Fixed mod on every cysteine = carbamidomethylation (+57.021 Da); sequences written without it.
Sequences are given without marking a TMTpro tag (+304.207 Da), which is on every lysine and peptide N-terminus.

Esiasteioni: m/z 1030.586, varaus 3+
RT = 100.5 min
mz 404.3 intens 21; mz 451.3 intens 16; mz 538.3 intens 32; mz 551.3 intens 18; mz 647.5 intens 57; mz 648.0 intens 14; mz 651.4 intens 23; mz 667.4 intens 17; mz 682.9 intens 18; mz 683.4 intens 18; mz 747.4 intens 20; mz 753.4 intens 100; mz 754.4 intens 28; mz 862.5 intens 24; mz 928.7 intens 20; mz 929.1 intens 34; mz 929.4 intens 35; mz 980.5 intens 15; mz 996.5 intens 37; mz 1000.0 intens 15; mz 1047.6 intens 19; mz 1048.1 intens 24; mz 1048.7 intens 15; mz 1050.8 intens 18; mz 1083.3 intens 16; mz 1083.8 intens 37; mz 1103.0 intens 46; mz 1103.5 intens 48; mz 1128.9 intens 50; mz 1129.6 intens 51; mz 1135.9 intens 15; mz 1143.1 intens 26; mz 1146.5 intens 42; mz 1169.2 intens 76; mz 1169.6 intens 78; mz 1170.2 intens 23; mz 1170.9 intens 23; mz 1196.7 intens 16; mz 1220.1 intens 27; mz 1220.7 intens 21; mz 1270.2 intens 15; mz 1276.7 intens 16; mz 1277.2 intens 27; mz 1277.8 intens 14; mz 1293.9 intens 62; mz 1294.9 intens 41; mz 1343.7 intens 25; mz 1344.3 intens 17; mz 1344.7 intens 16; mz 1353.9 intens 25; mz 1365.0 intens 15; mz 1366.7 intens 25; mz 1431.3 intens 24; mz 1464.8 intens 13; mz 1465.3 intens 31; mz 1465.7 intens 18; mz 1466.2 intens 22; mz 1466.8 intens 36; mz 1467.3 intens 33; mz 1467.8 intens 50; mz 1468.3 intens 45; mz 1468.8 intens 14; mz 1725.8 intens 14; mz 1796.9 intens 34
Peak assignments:
  404.3 b1
  451.3 y1
  538.3 y2
  551.3 b2
  647.5 y6 2+
  651.4 y3
  682.9 y7 2+
  753.4 b4
  754.4 b4 M+1
  862.5 y10 2+
  996.5 b7
  1048.1 y14 2+
  1083.8 y4
  1169.6 y17 2+
  1196.7 b9 or y5
  1220.1 b18 2+
  1270.2 y19 2+
  1277.2 b19 2+
  1293.9 y6
  1294.9 y6 M+1
  1343.7 y20 2+
  1365.0 y7
  1366.7 b11
  1467.8 b12
  1725.8 b14
  1796.9 b15
Match: VFSN[+0.9840]GADLSGITEEAPLKLSK [95%]
Mods: deamidation on N4; Elemental formula: C120[13C]21H232N26[15N]6O43; Backbone bonds with an ion: 12 of 20; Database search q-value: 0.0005

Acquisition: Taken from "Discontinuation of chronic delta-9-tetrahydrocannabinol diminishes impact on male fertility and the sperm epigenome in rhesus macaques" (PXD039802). Source organism: Macaca mulatta. Sample details: run type: fraction series; material: seminal fluid; mixed conditions: pre-THC, moderate THC, heavy THC and post-discontinuation samples plus pooled reference. For digestion, trypsin was used. The experiment used Orbitrap Fusion as its mass spectrometer. Fragment masses are of low resolution, good to about 0.5 m/z.